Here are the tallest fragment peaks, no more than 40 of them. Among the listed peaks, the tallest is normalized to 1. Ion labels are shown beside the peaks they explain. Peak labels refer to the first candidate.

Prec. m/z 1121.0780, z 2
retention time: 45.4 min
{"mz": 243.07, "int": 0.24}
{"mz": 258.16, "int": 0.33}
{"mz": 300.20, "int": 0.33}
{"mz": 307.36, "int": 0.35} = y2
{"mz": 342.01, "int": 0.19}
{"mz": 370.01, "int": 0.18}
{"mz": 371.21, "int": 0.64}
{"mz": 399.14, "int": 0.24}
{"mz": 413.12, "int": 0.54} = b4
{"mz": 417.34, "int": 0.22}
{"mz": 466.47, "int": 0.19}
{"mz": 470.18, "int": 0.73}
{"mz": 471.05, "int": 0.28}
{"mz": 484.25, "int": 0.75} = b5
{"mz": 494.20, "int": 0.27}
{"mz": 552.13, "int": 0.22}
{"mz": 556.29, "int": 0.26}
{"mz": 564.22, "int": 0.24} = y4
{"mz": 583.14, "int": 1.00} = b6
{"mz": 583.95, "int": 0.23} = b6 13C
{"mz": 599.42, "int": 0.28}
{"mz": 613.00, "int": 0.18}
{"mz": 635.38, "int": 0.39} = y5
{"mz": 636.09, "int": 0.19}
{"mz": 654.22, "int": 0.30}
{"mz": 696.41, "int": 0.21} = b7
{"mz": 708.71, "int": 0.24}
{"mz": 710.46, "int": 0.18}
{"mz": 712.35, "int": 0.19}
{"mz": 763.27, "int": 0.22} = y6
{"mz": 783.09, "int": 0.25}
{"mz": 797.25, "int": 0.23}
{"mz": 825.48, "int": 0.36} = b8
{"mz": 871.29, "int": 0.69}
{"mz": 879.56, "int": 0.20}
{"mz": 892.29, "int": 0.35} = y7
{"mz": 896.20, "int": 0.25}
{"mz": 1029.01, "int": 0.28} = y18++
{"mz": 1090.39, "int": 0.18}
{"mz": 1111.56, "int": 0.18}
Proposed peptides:
#1 AIIDAVLEAQPIDEKAEQC[Carbamidomethyl]K (confidence 0.99)
PTMs: carbamidomethylation on C19
Elemental formula: C96H161N25O34S
Error: +2.5 ppm
Intensity explained: 38%
Bond coverage: 11 of 19
Protein match: 2,3-diketo-5-methylthiopentyl-1-phosphate enolase (mtnW, O31666)

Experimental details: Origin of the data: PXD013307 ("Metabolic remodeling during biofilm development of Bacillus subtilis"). In terms of species, the sample is from Bacillus subtilis subsp. subtilis NCIB 3610 = ATCC 6051 = DSM 10. Sample details: strain: NCIB 3610; material: pellicle biofilm cells; time: 28 h. enzyme=trypsin. Fragmentation technique: HCD. MS2 resolution: low (0.5 m/z tolerance).